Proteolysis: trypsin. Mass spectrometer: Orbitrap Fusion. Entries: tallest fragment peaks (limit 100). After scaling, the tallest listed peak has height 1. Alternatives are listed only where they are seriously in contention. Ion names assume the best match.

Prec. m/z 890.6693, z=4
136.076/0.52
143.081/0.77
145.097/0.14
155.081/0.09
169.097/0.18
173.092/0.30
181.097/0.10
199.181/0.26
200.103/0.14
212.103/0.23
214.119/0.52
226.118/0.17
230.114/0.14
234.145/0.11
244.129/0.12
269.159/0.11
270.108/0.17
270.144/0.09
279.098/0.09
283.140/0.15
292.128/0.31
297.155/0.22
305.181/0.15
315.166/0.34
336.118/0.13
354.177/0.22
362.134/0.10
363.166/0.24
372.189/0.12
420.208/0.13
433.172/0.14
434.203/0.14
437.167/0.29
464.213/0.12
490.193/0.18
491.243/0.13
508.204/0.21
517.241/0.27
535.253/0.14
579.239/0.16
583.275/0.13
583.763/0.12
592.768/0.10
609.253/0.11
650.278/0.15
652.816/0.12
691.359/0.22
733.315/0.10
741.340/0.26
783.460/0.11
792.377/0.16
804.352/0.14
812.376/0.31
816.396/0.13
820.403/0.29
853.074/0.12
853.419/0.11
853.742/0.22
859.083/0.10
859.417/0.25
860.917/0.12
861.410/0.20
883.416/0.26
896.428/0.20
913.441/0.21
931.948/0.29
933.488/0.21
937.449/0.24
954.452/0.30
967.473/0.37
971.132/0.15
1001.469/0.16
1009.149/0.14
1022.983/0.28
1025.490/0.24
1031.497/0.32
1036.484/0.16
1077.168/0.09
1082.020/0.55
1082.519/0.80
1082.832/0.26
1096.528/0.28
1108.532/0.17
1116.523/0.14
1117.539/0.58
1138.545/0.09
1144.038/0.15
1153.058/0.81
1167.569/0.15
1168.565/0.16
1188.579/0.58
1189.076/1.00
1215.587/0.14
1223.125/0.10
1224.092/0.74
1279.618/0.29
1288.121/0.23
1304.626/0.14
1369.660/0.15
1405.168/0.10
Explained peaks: 1189.08 y26^2 isotope; 1153.06 y25^2; 1082.52 y23^2 isotope; 143.08 b2; 1224.09 y27^2; 1117.54 y24^2; 1188.58 y26^2; 1082.02 y23^2; 214.12 b3; 136.08 imm. Y; 967.47 y21^2; 315.17 b4; 1031.50 y22^2; 292.13 int YQ; 812.38 y8; 954.45 y10; 173.09 int AT; 437.17 int TGYD; 931.95 y20^2; 1279.62 y28-NH3^2; 1096.53 y12; 1022.98 y22-NH3^2; 517.24 b6-H2O; 883.42 y9; 741.34 y7; 859.42 y28^3 isotope; 1025.49 y11; 363.17 int AYQ; 1288.12 y28^2; 212.10 int TQ-H2O; 297.16 b4-H2O; 354.18 b5-H2O; 913.44 y29^3; 896.43 y19^2; 226.12 int AAT-H2O; 1108.53 y24-H2O^2; 1168.57 y13 isotope; 792.38 y17^2; 305.18 y3; 1167.57 y13; 1369.66 y29^2; 1144.04 y25-H2O^2; 650.28 b7; 1304.63 y14; 200.10 int QA; 804.35 b9-H2O; 434.20 int AYQA; 145.10 int AT-CO; 230.11 int TQ; 1009.15 y32^3; 535.25 b6; 1215.59 y27-NH3^2; 336.12 int GYD; 583.28 y5; 420.21 y4; 816.40 y27^3; 244.13 int AAT; 652.82 y14^2; 464.21 int TAYQ; 372.19 b5; 860.92 y18^2; 234.15 y2; 1405.17 y30^2; 733.32 b8-H2O; 859.08 y28^3; 279.10 int YD; 155.08 int AT-H2O
Peptide call: AAATGYDTAYQAAAATQAAAHAHAHAAAAAASAYDASK
Confidence: 99%
Modifications: none
Error: -0.9 ppm
Intensity explained: 77%
Bond coverage: 32 of 37
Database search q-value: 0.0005